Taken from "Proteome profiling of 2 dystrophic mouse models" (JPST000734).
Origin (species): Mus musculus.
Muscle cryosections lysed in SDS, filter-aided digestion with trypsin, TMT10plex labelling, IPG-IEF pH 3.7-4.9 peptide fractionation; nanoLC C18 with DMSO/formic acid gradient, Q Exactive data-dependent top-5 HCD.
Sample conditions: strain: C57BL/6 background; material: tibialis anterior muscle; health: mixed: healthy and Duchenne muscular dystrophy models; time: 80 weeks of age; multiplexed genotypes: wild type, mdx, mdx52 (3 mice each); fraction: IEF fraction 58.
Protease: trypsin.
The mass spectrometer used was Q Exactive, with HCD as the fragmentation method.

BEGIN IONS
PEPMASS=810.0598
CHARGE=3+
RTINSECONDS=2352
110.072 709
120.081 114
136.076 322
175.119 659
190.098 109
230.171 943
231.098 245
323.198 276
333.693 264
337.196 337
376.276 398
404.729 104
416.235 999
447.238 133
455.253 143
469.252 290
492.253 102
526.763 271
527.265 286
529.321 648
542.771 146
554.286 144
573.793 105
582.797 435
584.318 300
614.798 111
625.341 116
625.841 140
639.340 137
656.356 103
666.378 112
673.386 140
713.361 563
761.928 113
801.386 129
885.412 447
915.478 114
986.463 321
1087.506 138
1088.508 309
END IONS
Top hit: [TMT6plex]-RGTEYTM[Oxidation]SGLTTGDEYVFR (almost certain)
Modifications: a TMT 6/10/11-plex tag on the N-terminus and oxidation on M7 | Chemical formula: C102[13C]4H163N26[15N]O36S | Calculated mass: 2427.1579 Da | Precursor error: -0.1 ppm | Matched intensity: 43% | Cleavages seen: 10 of 18 | Taxon: Mus musculus | Observed mass: 2427.158 Da | Specificity: one end was not made by the enzyme
Interpreted peaks:
mz,ion
120.081,F immonium
136.076,Y immonium
175.119,y(1)
230.171,cleaved tag
337.196,b(4)++
469.252,b(6)++
542.771,b(7)++
584.318,y(4)
614.798,b(9)++
656.356,b(4)-NH3
673.386,b(4)
713.361,y(5)
885.412,y(7)
986.463,y(8)
1087.506,y(9)